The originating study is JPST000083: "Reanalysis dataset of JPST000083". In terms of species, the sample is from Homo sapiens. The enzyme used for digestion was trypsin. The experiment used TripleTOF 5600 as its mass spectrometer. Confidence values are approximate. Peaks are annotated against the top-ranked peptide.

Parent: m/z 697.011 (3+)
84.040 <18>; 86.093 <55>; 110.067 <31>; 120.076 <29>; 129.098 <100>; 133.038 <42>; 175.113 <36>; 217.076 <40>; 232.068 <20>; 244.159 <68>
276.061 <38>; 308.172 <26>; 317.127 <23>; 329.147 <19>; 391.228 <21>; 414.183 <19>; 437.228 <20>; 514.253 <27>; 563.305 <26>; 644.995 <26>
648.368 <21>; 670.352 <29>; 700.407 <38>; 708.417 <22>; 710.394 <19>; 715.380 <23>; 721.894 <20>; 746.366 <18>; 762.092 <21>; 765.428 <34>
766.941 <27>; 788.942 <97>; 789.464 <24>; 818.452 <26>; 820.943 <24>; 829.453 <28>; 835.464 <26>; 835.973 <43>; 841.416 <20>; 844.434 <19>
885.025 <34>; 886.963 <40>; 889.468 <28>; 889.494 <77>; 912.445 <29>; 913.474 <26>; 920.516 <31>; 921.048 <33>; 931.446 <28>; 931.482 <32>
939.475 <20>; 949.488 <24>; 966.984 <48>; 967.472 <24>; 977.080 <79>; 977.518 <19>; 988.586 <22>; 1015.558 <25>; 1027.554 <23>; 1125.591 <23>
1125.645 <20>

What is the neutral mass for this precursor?
M = (m/z − 1.00728) × 3 = 2088.011 Da.

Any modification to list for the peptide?
Yes. Reportable: carbamidomethylation on C3.

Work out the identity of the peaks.
- y17++, 966.984
- y16++, 886.963
- y8, 889.468
- y15++, 829.453
- y10++, 563.305
- y7, 818.452
- b3, 317.127
- y10, 1125.591
- y12++, 648.368
- y3, 391.228
- y13++, 721.894

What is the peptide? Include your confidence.
1. GVC[+57.0215]DQSFGIHVAELANFPK | very strong, 99%

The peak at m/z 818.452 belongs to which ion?
The peak at m/z 818.452 is y7: the last 7 residues (ELANFPK), charge 1+.

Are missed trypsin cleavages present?
Missed cleavages: none.